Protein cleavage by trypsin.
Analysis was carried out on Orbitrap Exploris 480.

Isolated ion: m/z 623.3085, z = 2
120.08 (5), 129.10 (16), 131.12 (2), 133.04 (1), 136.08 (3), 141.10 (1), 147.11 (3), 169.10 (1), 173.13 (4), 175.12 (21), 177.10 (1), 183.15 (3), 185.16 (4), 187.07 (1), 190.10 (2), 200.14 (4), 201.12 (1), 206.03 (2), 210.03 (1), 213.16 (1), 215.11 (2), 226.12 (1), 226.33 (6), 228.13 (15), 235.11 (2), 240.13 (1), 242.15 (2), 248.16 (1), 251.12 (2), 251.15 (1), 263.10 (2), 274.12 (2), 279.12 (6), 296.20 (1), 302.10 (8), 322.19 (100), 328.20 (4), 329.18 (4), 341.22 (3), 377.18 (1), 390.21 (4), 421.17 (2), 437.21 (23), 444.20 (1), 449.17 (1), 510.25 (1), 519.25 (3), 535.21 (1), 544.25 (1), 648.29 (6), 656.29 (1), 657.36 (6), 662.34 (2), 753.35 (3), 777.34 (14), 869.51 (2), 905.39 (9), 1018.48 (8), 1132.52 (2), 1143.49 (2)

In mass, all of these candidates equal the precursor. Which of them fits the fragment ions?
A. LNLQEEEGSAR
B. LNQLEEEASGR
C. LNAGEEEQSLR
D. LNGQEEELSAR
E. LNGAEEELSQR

Result: A, LNLQEEEGSAR.

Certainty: 0.99
Fragment matches:
m/z 175.12: y1
m/z 228.13: b2
m/z 777.34: y7
m/z 905.39: y8
m/z 1018.48: y9
m/z 648.29: y6
m/z 390.21: y4
m/z 200.14: a2
m/z 519.25: y5
m/z 341.22: b3
m/z 251.12: y5-H2O++
m/z 1132.52: y10
m/z 444.20: y8-H2O++